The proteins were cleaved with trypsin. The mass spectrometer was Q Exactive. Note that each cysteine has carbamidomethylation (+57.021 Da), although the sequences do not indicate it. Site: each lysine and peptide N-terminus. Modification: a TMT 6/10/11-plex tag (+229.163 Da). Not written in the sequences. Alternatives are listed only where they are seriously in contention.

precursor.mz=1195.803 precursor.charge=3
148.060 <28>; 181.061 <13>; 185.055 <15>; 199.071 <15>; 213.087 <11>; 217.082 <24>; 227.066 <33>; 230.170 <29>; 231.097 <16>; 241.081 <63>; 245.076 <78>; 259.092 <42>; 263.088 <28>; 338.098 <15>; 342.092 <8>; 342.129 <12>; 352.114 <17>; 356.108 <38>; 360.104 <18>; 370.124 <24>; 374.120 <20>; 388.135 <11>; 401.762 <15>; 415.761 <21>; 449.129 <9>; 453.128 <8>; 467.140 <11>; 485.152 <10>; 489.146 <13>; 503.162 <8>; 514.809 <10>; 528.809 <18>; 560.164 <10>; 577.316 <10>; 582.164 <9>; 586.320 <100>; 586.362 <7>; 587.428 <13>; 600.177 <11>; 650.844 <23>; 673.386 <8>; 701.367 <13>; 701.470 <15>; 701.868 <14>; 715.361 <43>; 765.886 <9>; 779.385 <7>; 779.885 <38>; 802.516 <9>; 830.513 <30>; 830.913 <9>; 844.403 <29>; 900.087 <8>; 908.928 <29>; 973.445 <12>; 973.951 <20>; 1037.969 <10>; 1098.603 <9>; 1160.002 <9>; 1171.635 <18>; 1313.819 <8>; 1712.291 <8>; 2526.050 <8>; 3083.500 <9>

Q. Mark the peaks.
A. b6++ 586.32; y2-H2O 245.08; internal-EE-H2O 241.08; b8++ 715.36; internal-EE 259.09; b9++ 779.89; b3 830.51; b11++ 908.93; whole tag 230.17; b10++ 844.40; y1 148.06; y2 263.09; internal-EEE-H2O 370.12; b7++ 650.84; b3++ 415.76; b12++ isotope 973.95; y3-H2O 374.12; b6 1171.64; internal-DED 360.10; b5++ 528.81; internal-EE-CO 231.10; b2 701.47; y4-H2O 489.15; b1 587.43; b12++ 973.45; internal-PED 342.13; internal-EEE 388.14; b6-H2O++ 577.32; b13++ 1037.97; a3 802.52; b15++ 1160.00; internal-EDEE 503.16; internal-DED-H2O 342.09

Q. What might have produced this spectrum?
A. KNEPEDEEEEEEEEDEDEEEEDEDE [99%]